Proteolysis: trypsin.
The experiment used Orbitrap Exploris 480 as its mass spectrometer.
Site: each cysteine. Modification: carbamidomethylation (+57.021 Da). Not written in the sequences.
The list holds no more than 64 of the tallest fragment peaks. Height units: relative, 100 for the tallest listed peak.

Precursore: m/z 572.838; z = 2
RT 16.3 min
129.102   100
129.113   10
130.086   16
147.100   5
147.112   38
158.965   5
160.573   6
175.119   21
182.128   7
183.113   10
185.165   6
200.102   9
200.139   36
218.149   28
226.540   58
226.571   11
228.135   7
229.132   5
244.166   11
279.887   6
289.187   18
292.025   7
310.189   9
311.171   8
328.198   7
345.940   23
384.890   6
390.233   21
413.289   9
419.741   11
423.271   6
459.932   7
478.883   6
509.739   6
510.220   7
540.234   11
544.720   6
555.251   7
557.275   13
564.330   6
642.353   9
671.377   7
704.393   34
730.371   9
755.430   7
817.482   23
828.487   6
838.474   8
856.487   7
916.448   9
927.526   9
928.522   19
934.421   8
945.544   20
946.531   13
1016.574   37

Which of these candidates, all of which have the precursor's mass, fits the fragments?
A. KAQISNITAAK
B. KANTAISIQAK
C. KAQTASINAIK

KAQISNITAAK, candidate A.

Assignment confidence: confident, 99%
Labelled peaks:
  129.102 y1-18
  130.086 y1-17
  147.112 y1
  182.128 b2-18
  183.113 b2-17
  200.102 internal-AQ
  200.139 b2
  218.149 y2
  228.135 internal-NI
  289.187 y3
  310.189 b3-18
  311.171 b3-17
  328.198 b3
  390.233 y4
  419.741 b8-18(2+)
  423.271 b4-18
  564.330 precursor-17(2+)
  642.353 b6
  704.393 y7
  755.430 b7
  817.482 y8
  828.487 a8
  838.474 b8-18
  856.487 b8
  927.526 b9
  945.544 y9
  1016.574 y10